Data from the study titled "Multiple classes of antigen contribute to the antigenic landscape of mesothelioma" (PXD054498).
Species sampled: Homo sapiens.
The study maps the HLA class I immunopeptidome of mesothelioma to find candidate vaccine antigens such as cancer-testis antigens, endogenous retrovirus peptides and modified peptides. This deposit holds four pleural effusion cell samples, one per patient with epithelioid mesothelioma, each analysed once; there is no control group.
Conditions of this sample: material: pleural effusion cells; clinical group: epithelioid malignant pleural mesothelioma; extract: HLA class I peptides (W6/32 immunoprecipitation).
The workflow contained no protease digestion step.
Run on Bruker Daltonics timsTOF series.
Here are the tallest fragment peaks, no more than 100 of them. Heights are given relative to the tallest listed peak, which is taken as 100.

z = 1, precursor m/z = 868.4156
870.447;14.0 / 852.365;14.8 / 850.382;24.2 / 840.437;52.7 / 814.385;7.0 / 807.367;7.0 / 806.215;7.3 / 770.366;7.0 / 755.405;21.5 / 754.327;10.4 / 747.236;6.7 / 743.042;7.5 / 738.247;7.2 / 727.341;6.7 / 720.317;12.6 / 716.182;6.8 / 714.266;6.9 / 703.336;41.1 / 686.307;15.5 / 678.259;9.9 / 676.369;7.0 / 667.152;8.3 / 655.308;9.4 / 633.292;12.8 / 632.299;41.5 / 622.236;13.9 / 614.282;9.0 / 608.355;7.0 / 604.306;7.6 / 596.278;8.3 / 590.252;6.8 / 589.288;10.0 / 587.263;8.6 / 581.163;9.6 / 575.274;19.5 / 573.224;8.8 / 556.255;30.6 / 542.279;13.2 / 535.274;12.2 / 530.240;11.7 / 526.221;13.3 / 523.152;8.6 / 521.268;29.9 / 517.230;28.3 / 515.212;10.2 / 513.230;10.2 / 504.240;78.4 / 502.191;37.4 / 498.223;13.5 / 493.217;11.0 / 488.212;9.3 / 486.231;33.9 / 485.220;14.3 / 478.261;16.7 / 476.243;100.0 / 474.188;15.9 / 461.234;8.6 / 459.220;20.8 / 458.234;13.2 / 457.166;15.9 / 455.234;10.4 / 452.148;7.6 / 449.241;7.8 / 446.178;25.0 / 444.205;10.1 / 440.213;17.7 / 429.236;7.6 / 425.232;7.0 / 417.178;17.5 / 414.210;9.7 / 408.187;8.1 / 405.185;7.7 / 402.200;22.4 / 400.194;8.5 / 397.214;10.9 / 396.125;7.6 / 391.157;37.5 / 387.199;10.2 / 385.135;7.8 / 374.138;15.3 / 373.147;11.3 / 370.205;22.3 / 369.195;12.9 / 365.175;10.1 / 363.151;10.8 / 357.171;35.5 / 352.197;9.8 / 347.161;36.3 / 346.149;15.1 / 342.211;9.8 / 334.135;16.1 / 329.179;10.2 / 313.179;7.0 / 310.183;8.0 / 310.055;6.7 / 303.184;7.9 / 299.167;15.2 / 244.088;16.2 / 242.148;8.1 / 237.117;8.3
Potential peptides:
1. FDAGLQAF [uncertain]
2. DFQIQAF [uncertain]
Another sequence also explains some of the peaks.
Precursor neutral mass: 867.408 Da
Assigned peaks (top candidate): 237.117 [y2]; 242.148 [int. AGL]; 244.088 [int. DAG]; 299.167 [int. GLQ]; 313.179 [int. LQA]; 334.135 [b3]; 357.171 [int. DAGL]; 365.175 [y3]; 370.205 [int. AGLQ]; 373.147 [b4-H2O]; 391.157 [b4]; 461.234 [y4-NH3]; 476.243 [a5]; 478.261 [y4]; 486.231 [b5-H2O]; 504.240 [b5]; 535.274 [y5]; 589.288 [y6-NH3]; 604.306 [a6]; 614.282 [b6-H2O]; 632.299 [b6]; 633.292 [b6 isotope]; 686.307 [b7-NH3]; 703.336 [b7]; 850.382 [precursor-H2O]